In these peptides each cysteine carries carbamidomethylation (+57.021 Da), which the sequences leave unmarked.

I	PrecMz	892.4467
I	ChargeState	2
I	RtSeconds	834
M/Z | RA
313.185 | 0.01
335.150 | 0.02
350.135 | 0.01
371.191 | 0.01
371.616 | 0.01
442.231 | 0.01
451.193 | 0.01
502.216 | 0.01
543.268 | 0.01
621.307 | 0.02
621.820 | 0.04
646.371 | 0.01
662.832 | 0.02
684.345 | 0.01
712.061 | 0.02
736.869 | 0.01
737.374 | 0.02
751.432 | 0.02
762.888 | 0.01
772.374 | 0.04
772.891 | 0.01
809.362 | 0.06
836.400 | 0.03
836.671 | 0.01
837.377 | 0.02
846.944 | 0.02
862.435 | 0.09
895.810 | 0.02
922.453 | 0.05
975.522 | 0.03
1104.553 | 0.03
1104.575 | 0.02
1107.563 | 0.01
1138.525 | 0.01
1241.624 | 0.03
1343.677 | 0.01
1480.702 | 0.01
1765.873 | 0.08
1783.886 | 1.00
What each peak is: y2 = 335.150, y5 = 646.371, y7 = 862.435, y8 = 975.522, y9 = 1104.575, y10 = 1241.624, y10^2 = 621.307, b3 = 313.185, b4 = 442.231, b5 = 543.268, b7 = 809.362, b8 = 922.453, b10 = 1138.525, y11-H2O^2 = 662.832, y13-H2O^2 = 762.888, precursor = 1783.886
Likeliest peptide: IQAETHEISEIVVCR
Chance of being right: 99%
Close rivals: none
Modifications: only the fixed ones | Molecular formula: C75H126N22O26S | Calculated monoisotopic mass: 1782.8934 Da | Matched intensity: 75% | Bond coverage: 8 of 14 | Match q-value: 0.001 | Source protein: Zona pellucida sperm-binding protein 2 (Zp2, P20239) | Taxon: Mus musculus | Measured neutral mass: 1782.879 Da | Termini: one end was not made by the enzyme

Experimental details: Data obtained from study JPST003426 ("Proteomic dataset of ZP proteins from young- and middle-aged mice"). Sample origin: Mus musculus. Recorded for this sample: material: zona pellucida from MII oocytes. Protease used: trypsin.